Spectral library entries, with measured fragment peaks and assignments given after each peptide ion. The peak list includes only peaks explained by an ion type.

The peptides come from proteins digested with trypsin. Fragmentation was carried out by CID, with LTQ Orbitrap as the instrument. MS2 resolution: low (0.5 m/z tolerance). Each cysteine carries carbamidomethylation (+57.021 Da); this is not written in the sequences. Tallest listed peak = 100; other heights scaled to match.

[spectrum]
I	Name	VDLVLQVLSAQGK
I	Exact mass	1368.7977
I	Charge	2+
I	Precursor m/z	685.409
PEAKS
1) 204.07 4.92% y(2)
2) 314.28 4.43% y(3)-H2O
3) 315.23 8.79% y(3)-NH3
4) 328.17 12.10% b(3)
5) 332.36 10.49% y(3)
6) 403.35 24.94% y(4)
7) 427.28 8.68% b(4)
8) 472.62 7.56% y(9)++
9) 473.45 7.82% y(5)-NH3
10) 490.34 100.00% y(5)
11) 540.41 15.76% b(5)
12) 603.45 41.82% y(6)
13) 668.26 23.40% b(6)
14) 702.58 21.79% y(7)
15) 767.46 29.37% b(7)
16) 813.62 4.14% y(8)-NH3
17) 830.51 40.19% y(8)
18) 862.55 7.15% b(8)-H2O
19) 880.61 80.42% b(8)
20) 943.68 47.36% y(9)
21) 949.52 12.92% b(9)-H2O
22) 967.61 9.86% b(9)
23) 1038.44 12.15% b(10)
24) 1042.54 4.39% y(10)
25) 1166.57 24.40% b(11)
26) 1223.80 5.51% b(12)
Probability: 99%

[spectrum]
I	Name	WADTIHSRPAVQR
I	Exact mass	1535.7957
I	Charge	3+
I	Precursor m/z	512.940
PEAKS
1) 258.08 3.96% b(2)
2) 363.74 2.69% y(6)++
3) 373.22 2.32% b(3)
4) 407.45 22.34% y(7)++
5) 475.96 41.53% y(8)++
6) 484.49 7.68% b(8)++
7) 532.58 9.47% y(9)++ or b(9)++
8) 570.38 18.58% y(5)
9) 571.51 2.80% y(5) iso1
10) 583.09 24.98% y(10)++
11) 640.61 100.00% y(11)++
12) 676.17 38.26% y(12)++
13) 811.55 2.71% b(7)
Probability: 99%

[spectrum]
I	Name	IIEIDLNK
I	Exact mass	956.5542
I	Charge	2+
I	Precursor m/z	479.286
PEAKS
1) 199.08 15.70% a(2)
2) 227.09 15.78% b(2)
3) 261.11 1.01% y(2)
4) 356.21 3.79% b(3)
5) 374.30 1.82% y(3)
6) 469.39 1.72% b(4)
7) 489.37 3.12% y(4)
8) 602.46 12.54% y(5)
9) 713.47 2.62% y(6)-H2O
10) 731.45 100.00% y(6)
11) 732.44 1.21% y(6) iso1
12) 844.49 3.70% y(7)
Probability: 99%